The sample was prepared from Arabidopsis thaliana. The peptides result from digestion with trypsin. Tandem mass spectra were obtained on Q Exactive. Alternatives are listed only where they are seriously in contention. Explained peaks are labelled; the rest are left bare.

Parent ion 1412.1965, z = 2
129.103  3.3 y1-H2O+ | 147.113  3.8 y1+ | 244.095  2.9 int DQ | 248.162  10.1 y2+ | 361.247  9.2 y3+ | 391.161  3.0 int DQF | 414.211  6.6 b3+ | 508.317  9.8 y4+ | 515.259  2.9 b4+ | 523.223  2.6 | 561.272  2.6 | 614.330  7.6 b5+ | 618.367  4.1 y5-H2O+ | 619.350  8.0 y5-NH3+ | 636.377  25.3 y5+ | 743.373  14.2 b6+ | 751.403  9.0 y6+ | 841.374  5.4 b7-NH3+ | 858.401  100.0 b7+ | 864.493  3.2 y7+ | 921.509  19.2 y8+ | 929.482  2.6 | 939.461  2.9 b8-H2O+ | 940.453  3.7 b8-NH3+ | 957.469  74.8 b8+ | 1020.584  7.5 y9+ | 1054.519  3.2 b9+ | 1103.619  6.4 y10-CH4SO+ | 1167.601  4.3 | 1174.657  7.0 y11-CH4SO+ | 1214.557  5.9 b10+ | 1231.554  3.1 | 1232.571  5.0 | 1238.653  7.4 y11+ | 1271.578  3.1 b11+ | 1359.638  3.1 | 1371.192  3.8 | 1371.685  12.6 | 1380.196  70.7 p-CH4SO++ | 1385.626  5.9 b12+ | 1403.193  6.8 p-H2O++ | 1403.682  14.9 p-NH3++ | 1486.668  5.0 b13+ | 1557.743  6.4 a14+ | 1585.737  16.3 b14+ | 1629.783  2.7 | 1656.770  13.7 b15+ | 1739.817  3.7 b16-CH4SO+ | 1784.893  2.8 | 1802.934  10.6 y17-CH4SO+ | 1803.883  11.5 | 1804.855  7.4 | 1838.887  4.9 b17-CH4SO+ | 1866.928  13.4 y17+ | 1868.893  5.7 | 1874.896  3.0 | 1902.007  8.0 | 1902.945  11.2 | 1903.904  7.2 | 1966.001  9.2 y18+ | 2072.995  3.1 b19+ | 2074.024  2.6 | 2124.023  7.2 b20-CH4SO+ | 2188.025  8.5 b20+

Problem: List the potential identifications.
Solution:
- RQETVEDVPC(cam)GNTVAM(ox)VGLDQFITK (confidence 0.99)

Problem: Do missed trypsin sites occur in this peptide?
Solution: Yes: after R1 (1 in all).